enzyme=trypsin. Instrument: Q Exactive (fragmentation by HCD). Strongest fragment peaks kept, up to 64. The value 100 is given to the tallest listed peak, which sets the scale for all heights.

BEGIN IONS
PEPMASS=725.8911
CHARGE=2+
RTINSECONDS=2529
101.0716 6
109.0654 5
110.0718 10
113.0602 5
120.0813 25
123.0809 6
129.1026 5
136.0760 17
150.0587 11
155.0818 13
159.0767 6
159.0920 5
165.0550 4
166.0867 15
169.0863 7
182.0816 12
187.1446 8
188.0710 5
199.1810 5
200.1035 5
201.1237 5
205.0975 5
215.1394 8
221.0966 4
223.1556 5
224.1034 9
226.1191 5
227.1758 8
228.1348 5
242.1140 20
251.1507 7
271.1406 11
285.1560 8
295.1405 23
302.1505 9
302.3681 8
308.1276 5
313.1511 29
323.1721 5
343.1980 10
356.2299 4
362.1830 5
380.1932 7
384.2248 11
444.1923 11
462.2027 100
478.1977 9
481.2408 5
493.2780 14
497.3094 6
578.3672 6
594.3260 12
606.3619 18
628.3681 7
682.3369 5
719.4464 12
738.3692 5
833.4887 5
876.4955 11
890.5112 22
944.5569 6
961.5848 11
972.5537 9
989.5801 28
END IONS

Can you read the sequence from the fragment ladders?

Precursor m/z = 725.8911, charge = 2+, neutral mass = 1449.768 Da.

y ladder (C-terminus first), start = water + proton (19.018):
y1 150.0587: +131.0409 = M
y2 221.0966: +71.0379 = A
y3 308.1276: +87.0310 = S
y5 462.2027: +154.0751 = a gap that may be G + P (this step gives no order)
Subtract the last y ion from the whole peptide (MH+): 988.57 = a gap that this step does not resolve

b series, read from the N-terminus, starting from a proton (1.007):
b2 251.1507: +250.1434 = a gap that may be H + L/I (this step gives no order)
b3 380.1932: +129.0425 = E
b4 493.2780: +113.0848 = L/I
b5 606.3619: +113.0839 = L/I
b6 719.4464: +113.0845 = L/I
b7 833.4887: +114.0423 = N
b8 890.5112: +57.0225 = G
b9 989.5801: +99.0689 = V

So far the sequence reads [gap 250.1434]ELLLNGV[gap 154.0751]SAM, with masses in place of the unread parts. L stands for leucine or isoleucine, which have the same mass.

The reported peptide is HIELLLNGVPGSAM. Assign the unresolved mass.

250.1434 = HI (calculated 250.143)
154.0751 = PG (calculated 154.074)
Peptide mass: 1449.765 Da (calculated).

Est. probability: 0.99
Assigned peaks: immonium H (110.07), y1 (150.06), y2 (221.10), a2 (223.16), internal-PGS-H2O (224.10), internal-PGS (242.11), b2 (251.15), internal-NGV (271.14), internal-LNG (285.16), y3 (308.13), internal-PGSA (313.15), b3-H2O (362.18), b3 (380.19), internal-LNGV (384.22), y5-H2O (444.19), y5 (462.20), b4 (493.28), a5 (578.37), b5 (606.36), b6 (719.45), b7 (833.49), b8 (890.51), a9 (961.58), b9-NH3 (972.55), b9 (989.58)